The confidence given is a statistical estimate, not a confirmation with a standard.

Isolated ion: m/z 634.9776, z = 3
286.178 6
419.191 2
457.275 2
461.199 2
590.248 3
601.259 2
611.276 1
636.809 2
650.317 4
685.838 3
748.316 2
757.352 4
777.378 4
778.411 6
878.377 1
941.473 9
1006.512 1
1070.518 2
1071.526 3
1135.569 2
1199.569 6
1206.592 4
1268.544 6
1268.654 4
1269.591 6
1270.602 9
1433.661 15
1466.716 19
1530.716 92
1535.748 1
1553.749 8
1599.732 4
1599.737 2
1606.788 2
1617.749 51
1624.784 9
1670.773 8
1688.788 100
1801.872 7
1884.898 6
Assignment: TLASPYAEEYKEQM[+15.9949]VK
Match confidence: confident, 99%
Also possible: -
Modifications: oxidation on M14 | Calculated mass: 1901.9081 Da | Precursor error: +1.5 ppm | Intensity explained: 87% | Bonds covered: 11 of 15 | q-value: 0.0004 | Protein match: Apolipoprotein A-I-2 (O57524) | Position in protein: 203-218 | Neutral mass: 1901.911 Da | Order not shown by the fragments: E12-K16
Fragment ions: y14 (1688.79) | y12 (1530.72) | y13 (1617.75) | y12-CH4SO (1466.72) | y11 (1433.66) | y14-CH4SO (1624.78) | y10 (1270.60) | y7 (941.47) | y14-H2O (1670.77) | y13-CH4SO (1553.75) | y15 (1801.87) | y9 (1199.57) | y6 (778.41) | b3 (286.18) | y12-NH3²⁺ (757.35) | y5 (650.32) | internal-PYAEE (590.25) | y13-H2O (1599.74) | internal-ASPY (419.19) | y8 (1070.52) | y9-CH4SO (1135.57) | y4-CH4SO (457.28)

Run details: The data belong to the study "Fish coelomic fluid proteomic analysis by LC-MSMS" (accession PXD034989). Conditions of this sample: organism: Oncorhynchus mykiss. The digesting enzyme was trypsin. Run on timsTOF Pro.